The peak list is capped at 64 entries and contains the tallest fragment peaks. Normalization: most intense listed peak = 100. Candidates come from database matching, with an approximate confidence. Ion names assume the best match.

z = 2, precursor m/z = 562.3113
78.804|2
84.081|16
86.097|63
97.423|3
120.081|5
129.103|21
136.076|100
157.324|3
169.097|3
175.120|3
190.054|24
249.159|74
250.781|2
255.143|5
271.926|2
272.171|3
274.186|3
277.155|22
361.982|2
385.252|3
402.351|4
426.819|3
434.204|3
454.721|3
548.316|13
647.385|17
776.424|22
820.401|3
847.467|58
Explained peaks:
175.120 → y1
272.171 → y2
385.252 → y3
548.316 → y4
647.385 → y5
776.424 → y6
847.467 → y7
277.155 → b2
255.143 → y2-NH3
249.159 → a2
86.097 → L/I immonium
136.076 → Y immonium
Suggested sequence: YLAEVYLPR
Match probability: 99%
Lower-ranked matches: none
Modifications: none
Calculated monoisotopic mass: 1122.6073 Da
Error: +0.6 ppm
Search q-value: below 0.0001
From protein: DNA topoisomerase (ATP-hydrolyzing) (top6A, A0A060HVM6)

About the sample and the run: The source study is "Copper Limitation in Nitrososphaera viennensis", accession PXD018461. Sample origin: Nitrososphaera viennensis EN76. The sample: strain: EN76; material: cells; treatment: copper limitation (TETA chelator); time: 13 days; extract: TRIzol protein extract. The digest was prepared with trypsin. MS/MS acquired on Q Exactive Plus. Where isotope peaks gave a fragment's charge, it was converted to its singly charged m/z.